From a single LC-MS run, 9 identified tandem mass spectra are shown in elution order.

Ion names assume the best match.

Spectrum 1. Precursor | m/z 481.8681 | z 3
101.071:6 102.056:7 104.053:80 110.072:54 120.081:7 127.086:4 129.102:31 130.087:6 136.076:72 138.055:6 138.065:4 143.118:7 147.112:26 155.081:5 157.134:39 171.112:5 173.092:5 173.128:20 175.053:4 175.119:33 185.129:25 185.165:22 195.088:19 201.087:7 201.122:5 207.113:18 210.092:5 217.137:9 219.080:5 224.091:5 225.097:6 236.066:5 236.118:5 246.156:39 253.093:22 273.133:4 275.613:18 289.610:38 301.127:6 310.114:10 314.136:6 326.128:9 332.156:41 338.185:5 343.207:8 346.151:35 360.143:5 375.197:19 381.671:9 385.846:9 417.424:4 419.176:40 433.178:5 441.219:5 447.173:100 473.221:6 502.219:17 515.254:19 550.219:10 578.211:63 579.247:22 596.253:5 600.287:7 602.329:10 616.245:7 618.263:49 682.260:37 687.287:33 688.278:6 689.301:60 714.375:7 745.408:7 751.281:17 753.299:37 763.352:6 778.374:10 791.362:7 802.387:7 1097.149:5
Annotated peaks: 102.056 imm E, 104.053 imm M, 110.072 imm H, 157.134 int. LA-28, 173.092 int. EA-28, 175.053 int. AC, 175.119 y1, 185.129 int. LA, 195.088 int. HG, 201.087 int. EA, 224.091 b4^2, 225.097 a2, 246.156 y2, 253.093 b2, 289.610 b5^2, 310.114 b3, 326.128 int. GHM, 346.151 b6^2, 375.197 y3, 381.671 b7^2, 419.176 a4, 433.178 b8^2, 447.173 b4, 515.254 y5-64, 550.219 a5, 578.211 b5, 579.247 y5, 596.253 y11^2, 618.263 y6-64, 682.260 y6, 689.301 y7-64, 753.299 y7, 802.387 y8-64
Peptide: DHGHMLACGM[+15.9949]EAR, fairly high, 90%
From protein: Pyruvate dehydrogenase E1 component subunit alpha (pdhA, A1B8W4)
Observed mass: 1442.582 Da

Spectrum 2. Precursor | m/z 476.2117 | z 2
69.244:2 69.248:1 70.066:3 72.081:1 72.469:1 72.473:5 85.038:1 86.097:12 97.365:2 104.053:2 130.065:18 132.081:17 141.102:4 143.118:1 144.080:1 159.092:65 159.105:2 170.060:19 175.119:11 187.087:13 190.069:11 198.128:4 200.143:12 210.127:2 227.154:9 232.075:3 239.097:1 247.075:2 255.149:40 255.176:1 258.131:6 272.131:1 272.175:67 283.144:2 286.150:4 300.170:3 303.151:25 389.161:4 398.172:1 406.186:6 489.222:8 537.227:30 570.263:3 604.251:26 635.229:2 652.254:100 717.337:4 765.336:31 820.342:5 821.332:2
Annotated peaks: 86.097 imm L/I, 104.053 imm M, 159.092 imm W, 175.119 y1, 232.075 int. CQ, 247.075 int. DM, 272.175 a2, 286.150 y2-17, 300.170 b2, 389.161 y3-17, 406.186 y3, 537.227 y4, 635.229 y5-17, 652.254 y5, 765.336 y6
Peptide: WIDMCQR, fairly high, 90%
From protein: L-aspartate--glyoxylate aminotransferase (bhcA, A1B8Z3)
Observed mass: 950.409 Da

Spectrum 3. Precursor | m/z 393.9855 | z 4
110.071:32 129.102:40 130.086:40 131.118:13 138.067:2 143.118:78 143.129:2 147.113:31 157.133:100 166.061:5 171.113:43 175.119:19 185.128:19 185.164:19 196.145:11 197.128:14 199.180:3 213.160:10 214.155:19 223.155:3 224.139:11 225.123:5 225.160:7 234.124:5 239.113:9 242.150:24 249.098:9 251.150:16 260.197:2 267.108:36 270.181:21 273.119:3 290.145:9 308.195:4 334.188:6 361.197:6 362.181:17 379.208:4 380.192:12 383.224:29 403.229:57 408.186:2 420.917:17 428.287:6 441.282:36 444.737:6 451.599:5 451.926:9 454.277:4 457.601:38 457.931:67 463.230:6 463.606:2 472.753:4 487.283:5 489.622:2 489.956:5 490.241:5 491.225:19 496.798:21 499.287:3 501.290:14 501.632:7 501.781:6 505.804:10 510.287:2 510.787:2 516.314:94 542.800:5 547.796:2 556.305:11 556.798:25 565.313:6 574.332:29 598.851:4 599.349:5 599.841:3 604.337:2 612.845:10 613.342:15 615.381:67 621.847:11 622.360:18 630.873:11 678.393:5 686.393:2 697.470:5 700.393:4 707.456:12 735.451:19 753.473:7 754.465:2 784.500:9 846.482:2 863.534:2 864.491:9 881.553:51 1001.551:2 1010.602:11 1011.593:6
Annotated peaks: 110.071 imm H, 129.102 y1-18, 130.086 y1-17, 147.113 y1, 157.133 a2, 185.128 b2, 260.197 y2, 362.181 int. LHE-18, 379.208 int. QLH, 380.192 int. LHE, 383.224 y10^3, 420.917 y11^3, 428.287 y4, 441.282 y8^2, 454.277 int. PSLR, 463.606 y12^3, 496.798 y9-18^2, 505.804 y9^2, 574.332 y10^2, 612.845 b11-18^2, 613.342 b11-17^2, 621.847 b11^2, 622.360 y11-17^2, 630.873 y11^2, 686.393 y12-17^2, 697.470 y6, 784.500 y7, 863.534 y8-18, 881.553 y8, 1010.602 y9
Peptide: ALQLHEPSLRPALK, high, 99%
Explained intensity: 38%
From protein: Small ribosomal subunit protein uS9 (rpsI, A1B6B0)
Observed mass: 1571.913 Da
Residues the ladder does not order: A1-L2, L9-R10
Likely also present: GLVLIDR/2 at m/z 393.25, with 171.113 b2, 175.119 y1, 270.181 b3, 290.145 y2, 403.229 y3, 516.314 y4, 615.381 y5

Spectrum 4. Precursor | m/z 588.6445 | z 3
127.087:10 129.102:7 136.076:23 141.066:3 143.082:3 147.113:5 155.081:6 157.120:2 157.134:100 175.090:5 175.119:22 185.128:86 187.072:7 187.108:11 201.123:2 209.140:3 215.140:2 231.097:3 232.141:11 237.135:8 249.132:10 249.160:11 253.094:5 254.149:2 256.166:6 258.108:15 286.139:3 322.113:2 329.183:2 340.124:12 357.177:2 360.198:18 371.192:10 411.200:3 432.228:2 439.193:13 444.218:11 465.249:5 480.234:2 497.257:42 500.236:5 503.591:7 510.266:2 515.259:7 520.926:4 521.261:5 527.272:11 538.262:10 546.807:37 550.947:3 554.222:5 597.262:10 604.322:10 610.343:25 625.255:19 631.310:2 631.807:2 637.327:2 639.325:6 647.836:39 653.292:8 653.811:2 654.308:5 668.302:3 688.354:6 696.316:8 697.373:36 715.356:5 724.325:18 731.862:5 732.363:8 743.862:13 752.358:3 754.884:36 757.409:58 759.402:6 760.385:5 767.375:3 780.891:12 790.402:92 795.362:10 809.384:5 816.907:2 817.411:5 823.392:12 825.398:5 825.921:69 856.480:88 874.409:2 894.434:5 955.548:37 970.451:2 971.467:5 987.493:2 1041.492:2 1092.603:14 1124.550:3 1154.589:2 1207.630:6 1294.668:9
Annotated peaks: 143.082 int. AA, 157.134 a2, 175.119 y1, 185.128 b2, 187.072 int. AD, 187.108 int. VS, 209.140 int. HV-28, 232.141 y2, 237.135 int. HV, 249.132 y4^2, 253.094 int. DH, 256.166 b3, 258.108 int. AAD, 286.139 int. ADV, 322.113 int. SDH-18, 340.124 int. SDH, 357.177 int. AADV, 360.198 y3, 371.192 b4, 439.193 int. VSDH, 480.234 y4-17, 497.257 y4, 503.591 y13^3, 527.272 y14^3, 546.807 y9^2, 550.947 y15^3, 604.322 y10^2, 610.343 y5, 639.325 y11-17^2, 647.836 y11^2, 654.308 b7-18, 697.373 y12^2, 754.884 y13^2, 757.409 y6, 790.402 y14^2, 809.384 b8, 817.411 y15-17^2, 825.921 y15^2, 856.480 y7, 955.548 y8, 1092.603 y9, 1154.589 b11, 1207.630 y10, 1294.668 y11
Peptide: LAADVSDHVVFLHQGR, high, 99%
Explained intensity: 75%
From protein: Amino acid ABC transporter ATP-binding protein, PAAT family (Pden_3706, A1B8C9)
Observed mass: 1762.912 Da
Residues the ladder does not order: none

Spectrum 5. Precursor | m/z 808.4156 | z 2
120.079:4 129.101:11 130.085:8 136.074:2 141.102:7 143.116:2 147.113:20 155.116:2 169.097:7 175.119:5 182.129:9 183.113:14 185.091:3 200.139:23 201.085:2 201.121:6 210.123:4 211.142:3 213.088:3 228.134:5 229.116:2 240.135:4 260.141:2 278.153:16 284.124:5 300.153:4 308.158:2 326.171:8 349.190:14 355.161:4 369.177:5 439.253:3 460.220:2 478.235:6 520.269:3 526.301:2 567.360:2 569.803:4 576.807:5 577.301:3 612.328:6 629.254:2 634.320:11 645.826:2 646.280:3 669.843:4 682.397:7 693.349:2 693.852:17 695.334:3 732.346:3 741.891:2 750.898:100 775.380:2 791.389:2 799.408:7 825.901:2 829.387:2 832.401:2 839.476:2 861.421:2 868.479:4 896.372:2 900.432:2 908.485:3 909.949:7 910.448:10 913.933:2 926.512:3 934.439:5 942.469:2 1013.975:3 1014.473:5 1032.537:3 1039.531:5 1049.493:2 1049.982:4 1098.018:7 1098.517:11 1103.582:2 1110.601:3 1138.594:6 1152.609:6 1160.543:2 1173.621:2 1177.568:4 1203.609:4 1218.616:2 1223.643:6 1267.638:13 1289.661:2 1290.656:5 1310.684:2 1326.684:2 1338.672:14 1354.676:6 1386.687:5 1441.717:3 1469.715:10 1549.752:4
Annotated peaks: 129.101 y1-18, 130.085 y1-17, 147.113 y1, 185.091 a2, 213.088 b2, 260.141 y2-18, 278.153 y2, 308.158 b3-18, 326.171 b3, 349.190 y3, 439.253 b4, 460.220 y4-18, 478.235 y4, 520.269 b9^2, 567.360 int. PLLSR, 569.803 b10^2, 577.301 y5, 634.320 b11^2, 645.826 y11^2, 669.843 b12^2, 682.397 b6, 693.852 y12-17^2, 741.891 y13-18^2, 750.898 y13^2, 799.408 prec-18^2, 908.485 b8, 934.439 y8, 1039.531 b9, 1110.601 a10, 1138.594 b10, 1160.543 y10-17, 1177.568 y10, 1267.638 b11, 1290.656 y11, 1310.684 a12, 1338.672 b12, 1441.717 a13, 1469.715 b13
Peptide: DPLLSRPEMVEAMK, high, 99%
Explained intensity: 56%
From protein: Extracellular solute-binding protein, family 5 (Pden_1248, A1B1F9)
Observed mass: 1614.817 Da
Residues the ladder does not order: S5-R6, P7-E8

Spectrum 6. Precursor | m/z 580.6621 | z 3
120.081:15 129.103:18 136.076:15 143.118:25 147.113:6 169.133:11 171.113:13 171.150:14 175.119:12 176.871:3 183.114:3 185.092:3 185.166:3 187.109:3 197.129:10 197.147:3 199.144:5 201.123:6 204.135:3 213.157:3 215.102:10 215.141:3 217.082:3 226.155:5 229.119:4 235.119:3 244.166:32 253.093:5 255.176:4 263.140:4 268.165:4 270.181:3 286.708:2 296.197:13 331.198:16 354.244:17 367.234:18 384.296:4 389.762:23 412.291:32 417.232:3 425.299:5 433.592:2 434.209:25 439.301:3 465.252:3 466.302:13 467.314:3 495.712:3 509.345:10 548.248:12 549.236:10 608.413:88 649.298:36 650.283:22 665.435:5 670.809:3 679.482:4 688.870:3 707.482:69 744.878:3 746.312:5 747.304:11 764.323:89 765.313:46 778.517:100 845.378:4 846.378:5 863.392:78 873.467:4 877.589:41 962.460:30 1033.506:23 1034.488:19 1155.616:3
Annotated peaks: 129.103 y1-18, 143.118 int. LG-28, 147.113 y1, 169.133 int. PV-28, 171.113 int. LG, 171.150 int. VV-28, 185.092 int. SP, 187.109 int. VD-28, 197.129 int. PV, 199.144 int. VV, 215.102 int. VD, 217.082 int. DT, 226.155 y2-18, 244.166 y2, 255.176 b5^2, 268.165 int. GIP, 270.181 int. VVA, 296.197 b6-17^2, 331.198 y3, 354.244 b7^2, 367.234 int. GIPV, 384.296 a4, 389.762 b8^2, 412.291 b4, 434.209 y4, 439.301 b9^2, 466.302 int. PVVAV, 509.345 b5, 548.248 y5, 608.413 b6, 649.298 y6, 679.482 a7, 707.482 b7, 746.312 y7-18, 747.304 y7-17, 764.323 y7, 778.517 b8, 845.378 y8-18, 863.392 y8, 877.589 b9, 962.460 y9, 1033.506 y10
Peptide: KLGIPVVAVVDTNCSPK, fairly high, 90%
From protein: Small ribosomal subunit protein uS2 (rpsB, A1B8E9)
Observed mass: 1738.964 Da

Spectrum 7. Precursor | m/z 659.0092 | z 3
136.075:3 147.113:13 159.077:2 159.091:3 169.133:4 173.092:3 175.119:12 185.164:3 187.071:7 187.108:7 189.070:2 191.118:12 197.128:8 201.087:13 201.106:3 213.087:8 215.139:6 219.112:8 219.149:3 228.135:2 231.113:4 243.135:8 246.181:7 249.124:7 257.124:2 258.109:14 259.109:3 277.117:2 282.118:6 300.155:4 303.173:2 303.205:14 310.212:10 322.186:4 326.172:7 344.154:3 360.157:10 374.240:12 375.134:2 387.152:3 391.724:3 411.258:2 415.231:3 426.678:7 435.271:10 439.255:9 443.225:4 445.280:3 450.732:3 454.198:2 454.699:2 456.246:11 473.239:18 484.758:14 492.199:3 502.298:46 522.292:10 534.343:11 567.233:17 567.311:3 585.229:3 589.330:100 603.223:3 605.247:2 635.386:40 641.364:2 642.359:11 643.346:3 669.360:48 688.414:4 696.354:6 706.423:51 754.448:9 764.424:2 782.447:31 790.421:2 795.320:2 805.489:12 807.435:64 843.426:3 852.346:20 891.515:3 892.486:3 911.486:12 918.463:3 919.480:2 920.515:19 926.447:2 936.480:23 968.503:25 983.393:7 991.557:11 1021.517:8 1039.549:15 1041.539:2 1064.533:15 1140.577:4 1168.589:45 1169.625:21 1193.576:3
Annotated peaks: 147.113 y1, 159.077 int. AS, 169.133 int. PV-28, 173.092 int. AE-28, 187.071 int. EG, 191.118 int. FA-28, 197.128 int. PV, 201.087 int. AE, 213.087 int. PD, 215.139 int. IE-28, 219.112 int. FA, 228.135 int. AGV, 243.135 int. IE, 246.181 y2, 249.124 int. EF-28, 257.124 int. GAAG, 258.109 int. EGA, 259.109 int. EF-18, 277.117 int. EF, 300.155 int. IEG, 303.205 y3, 310.212 int. LPV, 326.172 int. PDL, 360.157 b3, 374.240 y4, 387.152 int. EGAE, 439.255 int. PVIE, 445.280 y5, 473.239 b4, 502.298 y6, 522.292 int. PDLPV, 567.311 int. PVIEGA, 589.330 y7, 641.364 a6, 642.359 y8-18, 643.346 y8-17, 669.360 b6, 754.448 a7, 782.447 b7, 807.435 y9, 911.486 b8, 918.463 y10-18, 936.480 y10, 968.503 b9, 1039.549 b10, 1064.533 y12, 1168.589 b11, 1193.576 y13
Peptide: FPDLPVIEGAEFASGAAGVK, high, 98%
Explained intensity: 64%
From protein: Arginine biosynthesis bifunctional protein ArgJ (argJ, A1B590)
Observed mass: 1974.006 Da
Residues the ladder does not order: F1-D3, P5-V6, F12-A13

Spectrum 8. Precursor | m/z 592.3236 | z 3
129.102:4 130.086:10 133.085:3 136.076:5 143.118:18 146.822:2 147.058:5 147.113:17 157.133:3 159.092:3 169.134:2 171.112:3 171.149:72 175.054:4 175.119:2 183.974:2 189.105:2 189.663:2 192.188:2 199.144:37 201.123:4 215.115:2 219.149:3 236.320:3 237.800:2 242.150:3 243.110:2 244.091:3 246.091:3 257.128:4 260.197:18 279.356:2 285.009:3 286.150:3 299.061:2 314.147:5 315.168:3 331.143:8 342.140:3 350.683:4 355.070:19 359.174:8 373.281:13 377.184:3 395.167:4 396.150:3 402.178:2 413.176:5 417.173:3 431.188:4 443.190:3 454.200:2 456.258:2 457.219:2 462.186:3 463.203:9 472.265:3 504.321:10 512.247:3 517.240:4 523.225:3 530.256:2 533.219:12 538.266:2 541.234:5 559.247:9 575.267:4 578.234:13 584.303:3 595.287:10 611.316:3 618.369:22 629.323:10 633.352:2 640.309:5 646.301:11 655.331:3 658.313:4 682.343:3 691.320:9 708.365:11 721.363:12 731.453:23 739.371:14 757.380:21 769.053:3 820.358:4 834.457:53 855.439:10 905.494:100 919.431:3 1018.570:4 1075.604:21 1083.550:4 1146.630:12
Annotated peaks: 129.102 y1-18, 130.086 y1-17, 143.118 int. GI-28, 147.058 int. AC-28, 147.113 y1, 171.112 int. GI, 171.149 a2, 175.054 int. AC, 199.144 b2, 242.150 int. AGI, 243.110 int. GGGA, 246.091 int. NM, 260.197 y2, 331.143 int. CLN, 359.174 int. LNM, 373.281 y3, 402.178 int. ACLN, 462.186 int. CLNM, 504.321 y4, 611.316 b8-18, 618.369 y5, 629.323 b8, 731.453 y6, 739.371 b10-18, 757.380 b10, 834.457 y7, 905.494 y8, 1018.570 y9, 1075.604 y10, 1146.630 y11
Peptide: VVSTGGGAAGIACLNMLLK, fairly high, 90%
From protein: Malate dehydrogenase (Oxaloacetate-decarboxylating) (NADP(+))., Phosphate acetyltransferase (Pden_2224, A1B472)
Observed mass: 1773.949 Da

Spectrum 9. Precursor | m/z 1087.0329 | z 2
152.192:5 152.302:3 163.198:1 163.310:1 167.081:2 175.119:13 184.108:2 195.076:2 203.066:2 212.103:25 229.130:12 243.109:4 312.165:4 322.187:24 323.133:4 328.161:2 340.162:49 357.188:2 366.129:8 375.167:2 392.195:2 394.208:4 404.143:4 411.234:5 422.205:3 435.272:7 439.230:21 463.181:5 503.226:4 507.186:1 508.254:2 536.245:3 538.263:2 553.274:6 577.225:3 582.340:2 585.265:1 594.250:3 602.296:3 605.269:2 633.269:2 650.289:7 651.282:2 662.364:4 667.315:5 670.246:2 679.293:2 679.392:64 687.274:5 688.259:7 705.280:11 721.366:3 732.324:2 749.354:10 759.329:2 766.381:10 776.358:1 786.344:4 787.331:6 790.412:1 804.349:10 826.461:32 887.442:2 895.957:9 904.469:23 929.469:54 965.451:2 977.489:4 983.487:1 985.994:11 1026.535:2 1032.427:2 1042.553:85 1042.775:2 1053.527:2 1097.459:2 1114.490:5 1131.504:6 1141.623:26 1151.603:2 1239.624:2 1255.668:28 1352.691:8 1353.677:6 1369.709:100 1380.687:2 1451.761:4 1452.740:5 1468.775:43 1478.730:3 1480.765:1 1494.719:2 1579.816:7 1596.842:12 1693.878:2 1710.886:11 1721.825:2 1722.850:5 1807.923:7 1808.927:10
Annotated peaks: 175.119 y1, 184.108 int. PN-28, 203.066 b2, 212.103 int. PN, 243.109 int. NQ, 322.187 y2, 328.161 int. VNN, 340.162 int. PNQ, 366.129 b3, 375.167 int. YPN, 392.195 int. FPF, 435.272 y3, 439.230 int. PNQV, 463.181 b4, 503.226 int. YPNQ, 553.274 int. PNQVN, 577.225 b5, 582.340 y4, 662.364 y5-17, 667.315 int. PNQVNN, 679.392 y5, 687.274 b6-18, 688.259 b6-17, 705.280 b6, 776.358 a7, 786.344 b7-18, 787.331 b7-17, 790.412 y13-17^2, 804.349 b7, 826.461 y6, 895.957 y15-17^2, 904.469 y15^2, 929.469 y7, 977.489 y16-17^2, 985.994 y16^2, 1042.553 y8, 1131.504 b10, 1141.623 y9, 1255.668 y10, 1352.691 y11-17, 1369.709 y11, 1451.761 y12-17, 1468.775 y12, 1579.816 y13-17, 1596.842 y13, 1710.886 y14, 1807.923 y15, 1808.927 y15+i
Peptide: SDYPNQVNNVLCFPFIFR, fairly high, 90%
From protein: Malate dehydrogenase (Oxaloacetate-decarboxylating) (NADP(+))., Phosphate acetyltransferase (Pden_2224, A1B472)
Observed mass: 2172.051 Da

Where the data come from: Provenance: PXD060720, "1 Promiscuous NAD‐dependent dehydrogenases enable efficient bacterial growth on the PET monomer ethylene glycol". Origin (species): Paracoccus denitrificans SD1. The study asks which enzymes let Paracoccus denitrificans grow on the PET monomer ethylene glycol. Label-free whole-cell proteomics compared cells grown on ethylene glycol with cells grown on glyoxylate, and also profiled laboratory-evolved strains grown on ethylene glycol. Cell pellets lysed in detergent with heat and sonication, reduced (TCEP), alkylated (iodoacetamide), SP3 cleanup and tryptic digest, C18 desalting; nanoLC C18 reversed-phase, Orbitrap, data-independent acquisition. Conditions of this sample: material: cells. Peptides were generated by digestion with trypsin. The spectra come from Orbitrap Exploris 480, and fragmentation was by HCD.